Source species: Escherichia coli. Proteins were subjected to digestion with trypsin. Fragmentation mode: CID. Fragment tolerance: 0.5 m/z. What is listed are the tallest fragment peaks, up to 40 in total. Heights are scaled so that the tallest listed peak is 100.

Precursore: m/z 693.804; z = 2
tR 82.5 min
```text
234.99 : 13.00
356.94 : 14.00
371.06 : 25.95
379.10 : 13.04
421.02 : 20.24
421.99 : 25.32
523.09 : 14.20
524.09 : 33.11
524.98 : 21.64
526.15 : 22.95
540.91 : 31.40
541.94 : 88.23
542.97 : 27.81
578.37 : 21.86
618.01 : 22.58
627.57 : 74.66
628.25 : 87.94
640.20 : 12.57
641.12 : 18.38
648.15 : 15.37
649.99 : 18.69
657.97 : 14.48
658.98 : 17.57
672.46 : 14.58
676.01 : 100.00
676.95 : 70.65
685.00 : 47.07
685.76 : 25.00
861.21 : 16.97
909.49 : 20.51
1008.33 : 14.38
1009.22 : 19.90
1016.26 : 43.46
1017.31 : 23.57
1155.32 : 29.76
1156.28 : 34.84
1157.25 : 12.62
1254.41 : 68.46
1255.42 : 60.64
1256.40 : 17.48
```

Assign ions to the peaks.
379.10 is y3+ +FVN; 526.15 is y4+ +F; 1016.26 is y8+; 371.06 is b4+; 618.01 is b6+ +SC(cam); 861.21 is b8+ +DQ; 1008.33 is b9+ +F; 1155.32 is b10+ +F; 1254.41 is b11+ +V; 685.00 is p-H2O++; 1017.31 is y8+ M+1; 1255.42 is b11+ M+1

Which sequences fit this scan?
DAALSC(cam)DQFFVN 0.99

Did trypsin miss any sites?
None.